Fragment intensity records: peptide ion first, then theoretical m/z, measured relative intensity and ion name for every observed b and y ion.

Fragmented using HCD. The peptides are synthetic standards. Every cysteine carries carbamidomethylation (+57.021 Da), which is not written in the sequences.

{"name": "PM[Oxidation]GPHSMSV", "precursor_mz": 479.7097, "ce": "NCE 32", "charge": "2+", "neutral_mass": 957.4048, "mz_array": [118.086, 205.118, 245.095, 268.618, 302.117, 312.134, 336.159, 377.654, 421.170, 536.229, 560.250, 623.261, 714.324, 754.301, 841.333, 861.359], "intensity_array": [19, 42, 15, 45, 4, 100, 4, 13, 19, 19, 4, 15, 15, 7, 4, 10], "ion": ["y1", "y2", "b2", "b5^2", "b3", "b6^2", "y3", "b7^2", "b8^2", "b5", "y5", "b6", "y7", "b7", "b8", "y8"]}

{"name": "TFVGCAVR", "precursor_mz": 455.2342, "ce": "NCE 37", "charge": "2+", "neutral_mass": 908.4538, "mz_array": [175.119, 249.123, 274.187, 345.224, 505.255, 562.277, 661.345, 808.413], "intensity_array": [25, 32, 3, 6, 9, 88, 100, 6], "ion": ["y1", "b2", "y2", "y3", "y4", "y5", "y6", "y7"]}

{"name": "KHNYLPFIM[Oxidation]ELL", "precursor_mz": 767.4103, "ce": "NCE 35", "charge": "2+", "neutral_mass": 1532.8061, "mz_array": [132.102, 245.186, 266.161, 374.229, 377.206, 380.204, 450.740, 507.282, 521.264, 543.267, 580.800, 645.321, 656.352, 701.863, 753.404, 878.469, 900.473, 991.553, 1013.557, 1160.592, 1289.635], "intensity_array": [15, 28, 30, 3, 10, 11, 34, 42, 8, 17, 49, 30, 100, 2, 6, 14, 56, 2, 50, 7, 10], "ion": ["y1", "y2", "b2", "y3", "b6^2", "b3", "b7^2", "b8^2", "y4", "b4", "b9^2", "b10^2", "b5", "b11^2", "b6", "y7", "b7", "y8", "b8", "b9", "b10"]}

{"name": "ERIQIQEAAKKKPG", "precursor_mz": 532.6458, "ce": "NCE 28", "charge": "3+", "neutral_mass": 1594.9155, "mz_array": [173.092, 264.150, 301.187, 314.711, 320.692, 350.229, 384.722, 414.751, 429.282, 449.243, 478.780, 484.762, 527.294, 535.322, 557.377, 628.414, 640.378, 648.375, 655.893, 699.451, 712.423, 768.436, 828.494, 897.479, 956.552, 968.516, 1039.553, 1167.648], "intensity_array": [81, 10, 14, 10, 5, 38, 10, 10, 14, 24, 10, 10, 100, 5, 14, 24, 38, 29, 5, 19, 81, 19, 24, 19, 5, 10, 10, 10], "ion": ["y2", "b4^2", "y3", "y6^2", "b5^2", "y7^2", "b6^2", "y8^2", "y4", "b7^2", "y9^2", "b8^2", "b4", "y10^2", "y5", "y6", "b5", "b11^2", "y12^2", "y7", "b12^2", "b6", "y8", "b7", "y9", "b8", "b9", "b10"]}

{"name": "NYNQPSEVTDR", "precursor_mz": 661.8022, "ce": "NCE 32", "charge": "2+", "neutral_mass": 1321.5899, "mz_array": [175.119, 278.114, 290.146, 391.194, 392.156, 402.198, 490.262, 520.215, 619.305, 706.337, 803.389, 931.448, 1045.491], "intensity_array": [13, 33, 3, 10, 13, 6, 10, 7, 3, 9, 100, 11, 24], "ion": ["y1", "b2", "y2", "y3", "b3", "y7^2", "y4", "b4", "y5", "y6", "y7", "y8", "y9"]}

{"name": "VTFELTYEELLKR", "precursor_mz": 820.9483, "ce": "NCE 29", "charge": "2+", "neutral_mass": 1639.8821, "mz_array": [175.119, 201.123, 303.214, 348.192, 416.298, 477.234, 526.293, 529.382, 582.835, 590.318, 647.356, 658.425, 691.366, 720.890, 771.414, 787.467, 950.531, 1051.578, 1164.662, 1293.705, 1440.773, 1541.821], "intensity_array": [17, 17, 10, 4, 8, 22, 5, 9, 13, 6, 12, 18, 1, 53, 29, 31, 53, 100, 53, 31, 26, 4], "ion": ["y1", "b2", "y2", "b3", "y3", "b4", "y8^2", "y4", "y9^2", "b5", "y10^2", "y5", "b6", "y11^2", "y12^2", "y6", "y7", "y8", "y9", "y10", "y11", "y12"]}

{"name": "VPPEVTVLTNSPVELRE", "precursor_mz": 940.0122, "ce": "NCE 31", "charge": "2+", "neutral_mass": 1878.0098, "mz_array": [197.128, 304.162, 417.246, 423.224, 522.292, 546.288, 579.312, 623.340, 722.408, 742.409, 829.441, 835.492, 841.952, 890.478, 943.484, 1044.532, 1157.616, 1256.684, 1357.732, 1456.801, 1585.843, 1682.896], "intensity_array": [16, 2, 5, 13, 6, 3, 2, 7, 5, 7, 9, 3, 4, 100, 7, 14, 19, 8, 14, 5, 2, 19], "ion": ["b2", "y2", "y3", "b4", "b5", "y4", "y10^2", "b6", "b7", "y6", "y7", "b8", "y15^2", "y16^2", "y8", "y9", "y10", "y11", "y12", "y13", "y14", "y15"]}

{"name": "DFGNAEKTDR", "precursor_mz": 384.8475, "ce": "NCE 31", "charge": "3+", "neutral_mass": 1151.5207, "mz_array": [175.119, 260.148, 263.103, 290.146, 324.669, 360.188, 391.194, 417.209, 445.720, 519.289, 648.331, 719.368, 890.433], "intensity_array": [32, 5, 4, 10, 4, 28, 51, 20, 100, 35, 27, 22, 1], "ion": ["y1", "y4^2", "b2", "y2", "y5^2", "y6^2", "y3", "y7^2", "y8^2", "y4", "y5", "y6", "y8"]}

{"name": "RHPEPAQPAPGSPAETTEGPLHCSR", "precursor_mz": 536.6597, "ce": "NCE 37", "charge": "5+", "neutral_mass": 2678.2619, "mz_array": [175.119, 260.635, 262.151, 272.809, 280.124, 294.167, 309.161, 344.680, 385.192, 408.709, 409.207, 413.703, 422.182, 457.236, 478.224, 485.561, 492.754, 520.263, 528.748, 559.241, 565.930, 579.272, 613.307, 617.315, 643.793, 672.325, 679.312, 688.353, 727.838, 753.370, 769.377, 771.354, 799.865, 816.411, 826.399, 848.391, 955.441, 984.501, 1056.489, 1157.537, 1286.579, 1357.616, 1454.669], "intensity_array": [9, 12, 7, 4, 6, 23, 34, 35, 5, 100, 43, 13, 20, 5, 3, 6, 6, 54, 7, 23, 3, 7, 3, 2, 9, 5, 10, 48, 17, 2, 19, 7, 5, 28, 44, 13, 16, 6, 12, 14, 8, 6, 4], "ion": ["y1", "b4^2", "y2", "b7^3", "y4^2", "b2", "b5^2", "b6^2", "y6^2", "b7^2", "b12^3", "y7^2", "y3", "b8^2", "y8^2", "y13^3", "b9^2", "b4", "y9^2", "y4", "y16^3", "y10^2", "b12^2", "b5", "y11^2", "y5", "y12^2", "b6", "y13^2", "b22^3", "y6", "y14^2", "y15^2", "b7", "y7", "y16^2", "y8", "b9", "y9", "y10", "y11", "y12", "y13"]}

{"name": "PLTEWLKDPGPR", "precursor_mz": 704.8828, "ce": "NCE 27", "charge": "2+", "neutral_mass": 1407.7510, "mz_array": [211.144, 312.192, 426.246, 441.234, 541.273, 599.814, 627.314, 669.368, 740.398, 782.452, 868.493, 968.531, 983.520, 1097.574, 1198.621], "intensity_array": [3, 3, 100, 3, 3, 5, 4, 4, 4, 4, 3, 4, 53, 1, 3], "ion": ["b2", "b3", "y4", "b4", "y5", "y10^2", "b5", "y6", "b6", "y7", "b7", "y8", "b8", "y9", "y10"]}